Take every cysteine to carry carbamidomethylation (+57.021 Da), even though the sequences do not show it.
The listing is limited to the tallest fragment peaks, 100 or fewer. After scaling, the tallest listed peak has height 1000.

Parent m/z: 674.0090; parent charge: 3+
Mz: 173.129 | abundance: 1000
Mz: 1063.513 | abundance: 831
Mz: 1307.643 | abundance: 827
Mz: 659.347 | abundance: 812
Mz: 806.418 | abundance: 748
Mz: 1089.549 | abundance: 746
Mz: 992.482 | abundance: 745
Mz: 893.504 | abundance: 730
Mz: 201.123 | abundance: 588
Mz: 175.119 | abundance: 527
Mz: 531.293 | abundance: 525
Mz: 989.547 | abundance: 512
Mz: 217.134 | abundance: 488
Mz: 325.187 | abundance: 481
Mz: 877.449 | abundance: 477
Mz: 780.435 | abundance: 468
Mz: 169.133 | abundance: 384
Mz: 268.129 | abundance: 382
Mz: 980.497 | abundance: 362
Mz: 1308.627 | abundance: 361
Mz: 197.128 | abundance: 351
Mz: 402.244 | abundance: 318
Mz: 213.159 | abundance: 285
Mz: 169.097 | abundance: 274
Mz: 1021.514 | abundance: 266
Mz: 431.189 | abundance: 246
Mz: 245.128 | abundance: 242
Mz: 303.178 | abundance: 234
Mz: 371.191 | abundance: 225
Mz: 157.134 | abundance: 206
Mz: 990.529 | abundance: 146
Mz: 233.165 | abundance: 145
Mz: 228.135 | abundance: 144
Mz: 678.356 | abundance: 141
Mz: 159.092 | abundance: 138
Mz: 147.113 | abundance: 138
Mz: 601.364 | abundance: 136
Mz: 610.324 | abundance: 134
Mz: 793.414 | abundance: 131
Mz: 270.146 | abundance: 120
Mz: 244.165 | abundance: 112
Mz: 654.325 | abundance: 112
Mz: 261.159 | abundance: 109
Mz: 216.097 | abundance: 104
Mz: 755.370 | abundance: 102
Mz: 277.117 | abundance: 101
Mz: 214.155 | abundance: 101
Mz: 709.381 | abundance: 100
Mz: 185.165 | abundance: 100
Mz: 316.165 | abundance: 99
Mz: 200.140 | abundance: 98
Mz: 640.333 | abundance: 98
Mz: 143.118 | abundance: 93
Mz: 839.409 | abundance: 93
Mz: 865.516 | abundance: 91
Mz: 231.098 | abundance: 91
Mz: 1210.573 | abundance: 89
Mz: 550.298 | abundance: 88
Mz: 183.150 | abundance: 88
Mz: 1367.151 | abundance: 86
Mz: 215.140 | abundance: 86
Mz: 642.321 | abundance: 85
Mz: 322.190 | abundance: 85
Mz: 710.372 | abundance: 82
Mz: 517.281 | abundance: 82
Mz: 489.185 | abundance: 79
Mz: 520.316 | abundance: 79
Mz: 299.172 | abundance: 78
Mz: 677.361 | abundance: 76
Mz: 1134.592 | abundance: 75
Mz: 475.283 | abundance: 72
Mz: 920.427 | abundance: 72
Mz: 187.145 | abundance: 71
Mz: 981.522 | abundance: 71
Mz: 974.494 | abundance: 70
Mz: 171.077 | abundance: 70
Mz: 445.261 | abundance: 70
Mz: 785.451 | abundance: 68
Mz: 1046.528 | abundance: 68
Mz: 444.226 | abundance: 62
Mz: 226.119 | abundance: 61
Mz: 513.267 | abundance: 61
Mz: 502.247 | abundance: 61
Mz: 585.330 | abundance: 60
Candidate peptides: {"SLSTPVQPFADAFQEVQR": "confident"}
Modified residues: none
Intensity explained: 55%
Bonds covered: 13 of 17
Protein: Uncharacterized protein (SMACR_04611, A0A8S9A782)
Position in protein: 307-324
Precursor neutral mass: 2019.005 Da
Order not fixed by the main ion series: S1-L2, S3-V6
Ions assigned:
y1	175.119
y2	303.178
y3	402.244
y4	531.293
y5	659.347
y6	806.418
y7	877.449
y8	992.482
y9	1063.513
y10	1210.573
y11	1307.643
y11++	654.325
b2	201.123
b6	585.330
y5-NH3	642.321
b3-H2O	270.146
b4-H2O	371.191
b8-NH3	793.414
a2	173.129
int(PV-CO)	169.133
int(PV)	197.128
int(VQ-CO)	200.140
int(PF-CO)	217.134
int(QP)	226.119
int(VQ)	228.135
int(PF)	245.128
int(PFA)	316.165
int(PVQ)	325.187
int(QPFA)	444.226

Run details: Species of origin: Sordaria macrospora. Sample conditions: material: mycelium; medium: biomalt maize medium (BMM), liquid; time: 3 days growth; extract: anti-TagRFP-T pulldown, in-gel tryptic digest. Digestion protease: trypsin. The instrument in this experiment was Q Exactive HF. These are deconvoluted peaks, so an ion of higher charge, the precursor included, can appear at its 1+ m/z.